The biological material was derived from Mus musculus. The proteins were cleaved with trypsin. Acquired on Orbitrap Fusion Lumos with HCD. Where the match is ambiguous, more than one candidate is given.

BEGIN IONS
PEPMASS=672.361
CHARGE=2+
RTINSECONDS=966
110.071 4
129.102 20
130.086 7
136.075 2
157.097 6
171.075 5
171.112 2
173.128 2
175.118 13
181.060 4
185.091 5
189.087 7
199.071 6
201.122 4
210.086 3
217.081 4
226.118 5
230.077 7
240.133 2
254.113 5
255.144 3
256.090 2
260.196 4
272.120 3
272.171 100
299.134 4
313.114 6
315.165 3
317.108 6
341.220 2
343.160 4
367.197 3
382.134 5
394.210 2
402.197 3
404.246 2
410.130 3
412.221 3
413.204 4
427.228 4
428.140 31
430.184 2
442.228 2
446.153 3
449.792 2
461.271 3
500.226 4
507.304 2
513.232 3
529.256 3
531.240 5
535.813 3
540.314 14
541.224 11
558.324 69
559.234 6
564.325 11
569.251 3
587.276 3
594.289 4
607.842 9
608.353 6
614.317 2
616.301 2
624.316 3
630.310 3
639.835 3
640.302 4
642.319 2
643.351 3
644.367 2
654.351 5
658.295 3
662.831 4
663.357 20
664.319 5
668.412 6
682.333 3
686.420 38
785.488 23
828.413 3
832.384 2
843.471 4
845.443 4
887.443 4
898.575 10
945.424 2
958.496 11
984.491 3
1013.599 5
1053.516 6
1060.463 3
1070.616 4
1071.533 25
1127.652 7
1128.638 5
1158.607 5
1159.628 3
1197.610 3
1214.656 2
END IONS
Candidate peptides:
1) ESGGDLVKPGGSLK (very high, 99%)
Modified residues: none | Elemental formula: C57H98N16O21 | Calculated mass: 1342.7092 Da | Bonds covered: 12 of 13 | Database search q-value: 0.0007 | Stretches of unproven order: G11-S12
Peaks accounted for: 260.196 [y(2)] | 404.246 [y(4)] | 461.271 [y(5)] | 558.324 [y(6)] | 686.420 [y(7)] | 785.488 [y(8)] | 898.575 [y(9)] | 449.792 [y(9) 2+] | 1013.599 [y(10)] | 507.304 [y(10) 2+] | 1070.616 [y(11)] | 535.813 [y(11) 2+] | 1127.652 [y(12)] | 564.325 [y(12) 2+] | 1214.656 [y(13)] | 607.842 [y(13) 2+] | 217.081 [b(2)] | 446.153 [b(5)] | 559.234 [b(6)] | 658.295 [b(7)] | 442.228 [b(9) 2+] | 1197.610 [b(13)] | 129.102 [y(1)-H2O] | 130.086 [y(1)-NH3] | 540.314 [y(6)-H2O] | 668.412 [y(7)-H2O] | 199.071 [b(2)-H2O] | 256.090 [b(3)-H2O] | 313.114 [b(4)-H2O] | 428.140 [b(5)-H2O] | 541.224 [b(6)-H2O] | 640.302 [b(7)-H2O] | 189.087 [a(2)] | 531.240 [a(6)] | 630.310 [a(7)] | 663.357 [precursor-H2O 2+] | 173.128 [internal SL-CO] | 201.122 [internal SL] | 230.077 [internal GGD] | 299.134 [internal PGGS] | 315.165 [internal GGSL] | 317.108 [internal SGGD] | 343.160 [internal GGDL] | 412.221 [internal PGGSL]